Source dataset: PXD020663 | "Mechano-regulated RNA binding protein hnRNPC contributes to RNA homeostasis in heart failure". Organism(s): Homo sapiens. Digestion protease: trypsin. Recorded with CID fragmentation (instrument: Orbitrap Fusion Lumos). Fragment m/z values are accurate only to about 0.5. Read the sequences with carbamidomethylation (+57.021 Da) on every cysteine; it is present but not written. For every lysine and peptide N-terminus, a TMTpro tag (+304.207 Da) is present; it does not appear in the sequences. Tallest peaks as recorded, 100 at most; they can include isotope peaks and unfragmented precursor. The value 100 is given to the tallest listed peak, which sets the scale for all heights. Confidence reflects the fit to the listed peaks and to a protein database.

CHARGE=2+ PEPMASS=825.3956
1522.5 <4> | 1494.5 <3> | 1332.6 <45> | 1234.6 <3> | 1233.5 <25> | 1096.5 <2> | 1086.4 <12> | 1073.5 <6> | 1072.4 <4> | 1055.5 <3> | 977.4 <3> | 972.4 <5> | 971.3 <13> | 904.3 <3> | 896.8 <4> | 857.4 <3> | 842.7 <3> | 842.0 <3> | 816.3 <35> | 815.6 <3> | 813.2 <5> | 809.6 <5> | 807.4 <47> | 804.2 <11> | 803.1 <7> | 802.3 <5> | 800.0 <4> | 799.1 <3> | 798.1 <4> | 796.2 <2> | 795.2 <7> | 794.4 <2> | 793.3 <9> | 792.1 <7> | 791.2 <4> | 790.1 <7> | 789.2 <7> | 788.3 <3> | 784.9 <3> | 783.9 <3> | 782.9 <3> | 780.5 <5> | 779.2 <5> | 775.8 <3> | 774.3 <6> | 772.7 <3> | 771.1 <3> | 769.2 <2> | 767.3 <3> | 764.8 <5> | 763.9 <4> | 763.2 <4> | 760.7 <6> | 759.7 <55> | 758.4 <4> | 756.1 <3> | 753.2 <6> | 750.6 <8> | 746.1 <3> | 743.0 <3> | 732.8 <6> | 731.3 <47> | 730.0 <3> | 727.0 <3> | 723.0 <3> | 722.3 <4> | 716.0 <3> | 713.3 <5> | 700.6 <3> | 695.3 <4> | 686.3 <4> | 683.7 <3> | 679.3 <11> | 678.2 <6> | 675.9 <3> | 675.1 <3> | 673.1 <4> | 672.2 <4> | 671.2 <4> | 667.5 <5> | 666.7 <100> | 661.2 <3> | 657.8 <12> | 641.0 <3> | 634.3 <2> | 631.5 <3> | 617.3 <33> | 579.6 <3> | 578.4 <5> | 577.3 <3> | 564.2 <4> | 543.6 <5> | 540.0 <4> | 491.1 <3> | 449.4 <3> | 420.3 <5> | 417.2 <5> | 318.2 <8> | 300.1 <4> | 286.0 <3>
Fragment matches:
318.2,y3 +EGL
417.2,y4 +V
564.2,y5 +F
1072.4,y9
420.3,b1 +D
1086.4,b7
1233.5,b8 +F
1332.6,b9 +V
300.1,y3-H2O
679.3,b4 or y6
971.3,y8 or b6
816.3,parent-H2O 2+
1234.6,b8 isotope
Candidate: DTGTYEDFVEGL (0.99)
Chemical formula: C67[13C]7H109N13[15N]2O27
Calculated monoisotopic mass: 1648.7793 Da
Mass error: -1.6 ppm
Matched intensity: 22%
Backbone bonds with an ion: 5 of 11
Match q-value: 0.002
Protein: Myosin light chain 3 (MYL3, P08590)
Protein positions: 126-137
Measured neutral mass: 1648.777 Da
Cleavage: one end was not made by the enzyme
Residues the ladder does not order: T2-G3, T4-D7, E10-L12